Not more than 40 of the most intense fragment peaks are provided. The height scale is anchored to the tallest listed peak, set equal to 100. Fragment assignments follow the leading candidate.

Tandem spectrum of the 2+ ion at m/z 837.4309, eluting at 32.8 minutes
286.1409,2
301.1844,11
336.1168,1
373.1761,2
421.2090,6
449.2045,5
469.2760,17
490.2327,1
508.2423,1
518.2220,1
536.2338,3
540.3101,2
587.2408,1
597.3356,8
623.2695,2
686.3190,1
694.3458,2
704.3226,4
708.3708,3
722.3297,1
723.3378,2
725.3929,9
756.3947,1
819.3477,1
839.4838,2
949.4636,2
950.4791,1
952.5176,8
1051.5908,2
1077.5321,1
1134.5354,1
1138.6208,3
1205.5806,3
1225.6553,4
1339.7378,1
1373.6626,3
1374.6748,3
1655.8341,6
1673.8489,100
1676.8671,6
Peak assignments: 301.1844 y3 +PGK, 469.2760 y5 +PA, 540.3101 y6 +A, 597.3356 y7 +G, 725.3929 y8 +Q, 952.5176 y10 +NI, 1051.5908 y11 +V, 1138.6208 y12 +S, 1225.6553 y13 +S, 336.1168 b3 +YN(deam)G, 449.2045 b4 +L, 536.2338 b5 +S, 623.2695 b6 +S, 722.3297 b7 +V, 949.4636 b9 +NI, 1077.5321 b10 +Q, 1134.5354 b11 +G, 1205.5806 b12 +A, 1373.6626 b14 +PA, 708.3708 y8-NH3, 518.2220 b5-H2O, 704.3226 b7-H2O, 819.3477 b8-NH3, 421.2090 a4, 508.2423 a5, 1673.8489 precursor, 286.1409 internal-N(deam)GL, 1374.6748 b14 isotope
Assignment: YN(deam)GLSSVNIQGAPAPGK - 95%
PTMs: deamidation on N2
Calculated monoisotopic mass: 1672.8420 Da
Precursor mass error: +3.1 ppm
Cleavages seen: 10 of 16
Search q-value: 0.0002
Organism: Caulobacter vibrioides
Stretches of unproven order: Y1-G3, N8-I9, P13-A14, P15-K17

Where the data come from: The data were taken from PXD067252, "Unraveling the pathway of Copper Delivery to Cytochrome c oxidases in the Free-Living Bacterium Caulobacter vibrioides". Organism(s): Caulobacter vibrioides NA1000. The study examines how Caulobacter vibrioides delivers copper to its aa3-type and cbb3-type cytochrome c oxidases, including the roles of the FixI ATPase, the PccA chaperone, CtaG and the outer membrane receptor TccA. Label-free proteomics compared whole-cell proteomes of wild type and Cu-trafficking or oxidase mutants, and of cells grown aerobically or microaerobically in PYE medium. Recorded for this sample: strain: NA1000; material: whole cells. Proteins were digested with trypsin. Analysis was carried out on timsTOF Pro.